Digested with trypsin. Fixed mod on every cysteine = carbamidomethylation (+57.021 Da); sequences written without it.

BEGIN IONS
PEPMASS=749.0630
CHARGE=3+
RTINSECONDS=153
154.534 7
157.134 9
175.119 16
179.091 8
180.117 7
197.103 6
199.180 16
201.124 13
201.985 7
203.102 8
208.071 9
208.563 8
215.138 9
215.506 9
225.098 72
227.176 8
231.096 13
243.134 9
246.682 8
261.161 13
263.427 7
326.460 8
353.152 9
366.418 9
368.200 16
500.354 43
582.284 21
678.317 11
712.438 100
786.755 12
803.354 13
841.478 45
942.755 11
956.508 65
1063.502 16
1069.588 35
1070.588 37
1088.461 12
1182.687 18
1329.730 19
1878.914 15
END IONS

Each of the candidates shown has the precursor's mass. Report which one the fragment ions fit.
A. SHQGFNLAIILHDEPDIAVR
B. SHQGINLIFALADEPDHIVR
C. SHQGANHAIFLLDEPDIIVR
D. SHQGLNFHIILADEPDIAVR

Final answer: C, SHQGANHAIFLLDEPDIIVR. Matched b and y ion counts: 3 for A, 3 for B, 12 for C and 3 for D.

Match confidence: high, 99%
Ion assignments: 175.12 -> y1 +R, 500.35 -> y4 +IIV, 712.44 -> y6 +PD, 841.48 -> y7 +E, 956.51 -> y8 +D, 1069.59 -> y9 +L, 1182.69 -> y10 +L, 1329.73 -> y11 +F, 225.10 -> b2 +SH, 353.15 -> b3 +Q, 803.35 -> b8, 1063.50 -> b10 +IF, 1070.59 -> y19-H2O(2+), 197.10 -> a2, 199.18 -> int(LL-CO), 227.18 -> int(LL), 261.16 -> int(IF)